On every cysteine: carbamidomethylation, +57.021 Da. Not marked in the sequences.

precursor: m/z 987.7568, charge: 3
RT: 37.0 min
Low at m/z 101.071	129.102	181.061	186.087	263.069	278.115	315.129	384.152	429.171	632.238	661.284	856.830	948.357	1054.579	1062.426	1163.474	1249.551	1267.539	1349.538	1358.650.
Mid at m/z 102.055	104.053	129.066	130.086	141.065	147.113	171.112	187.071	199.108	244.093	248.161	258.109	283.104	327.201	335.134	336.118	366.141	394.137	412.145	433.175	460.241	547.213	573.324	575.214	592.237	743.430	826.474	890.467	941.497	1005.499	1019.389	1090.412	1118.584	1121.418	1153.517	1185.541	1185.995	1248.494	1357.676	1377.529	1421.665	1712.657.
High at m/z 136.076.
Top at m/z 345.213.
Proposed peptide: no reliable match

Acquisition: Species in the dataset: Vibrio anguillarum and Elsinorevirus NO16. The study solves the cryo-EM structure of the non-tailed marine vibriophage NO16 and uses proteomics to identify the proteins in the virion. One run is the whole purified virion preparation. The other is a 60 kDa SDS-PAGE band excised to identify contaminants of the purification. The sample: material: SDS-PAGE gel band (60 kDa) of purified phage preparation; extract: in-gel trypsin digestion. The digesting enzyme was trypsin. Data were collected with HCD fragmentation on Orbitrap Exploris 240.